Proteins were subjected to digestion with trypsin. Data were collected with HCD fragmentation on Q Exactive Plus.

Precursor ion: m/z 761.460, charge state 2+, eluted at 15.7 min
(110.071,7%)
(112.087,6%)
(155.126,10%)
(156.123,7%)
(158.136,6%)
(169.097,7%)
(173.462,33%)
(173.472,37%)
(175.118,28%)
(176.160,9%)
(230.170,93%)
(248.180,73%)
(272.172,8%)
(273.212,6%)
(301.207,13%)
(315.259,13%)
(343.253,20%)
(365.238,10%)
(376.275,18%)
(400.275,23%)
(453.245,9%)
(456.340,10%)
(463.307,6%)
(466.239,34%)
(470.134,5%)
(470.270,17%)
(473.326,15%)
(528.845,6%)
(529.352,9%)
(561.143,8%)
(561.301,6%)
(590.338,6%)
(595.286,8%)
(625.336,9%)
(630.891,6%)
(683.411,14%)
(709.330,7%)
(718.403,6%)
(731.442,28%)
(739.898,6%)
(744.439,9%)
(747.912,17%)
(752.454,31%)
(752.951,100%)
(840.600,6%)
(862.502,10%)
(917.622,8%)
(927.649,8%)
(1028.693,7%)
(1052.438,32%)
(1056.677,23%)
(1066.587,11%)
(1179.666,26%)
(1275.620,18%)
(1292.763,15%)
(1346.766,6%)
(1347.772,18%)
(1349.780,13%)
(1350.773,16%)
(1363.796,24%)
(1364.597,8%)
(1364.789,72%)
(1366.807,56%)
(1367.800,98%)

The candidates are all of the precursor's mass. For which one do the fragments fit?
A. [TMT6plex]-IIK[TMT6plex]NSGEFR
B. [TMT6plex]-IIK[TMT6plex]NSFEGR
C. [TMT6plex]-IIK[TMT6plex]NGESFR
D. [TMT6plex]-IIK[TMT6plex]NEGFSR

D. Series b and y, matched ions: 9 for A, 9 for B, 9 for C and 13 for D.

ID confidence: firm
Annotation: p-17^2+ 752.951, cleaved tag 230.170, y4 466.239, p-18^2+ 752.454, y1 175.118, y8 1179.666, b5 1056.677, b1 343.253, a1 315.259, y7 1066.587, b2 456.340, b4 927.649, y5 595.286, a5 1028.693, y6 709.330, y8^2+ 590.338, b5^2+ 528.845, b7^2+ 630.891, imm. R-17 112.087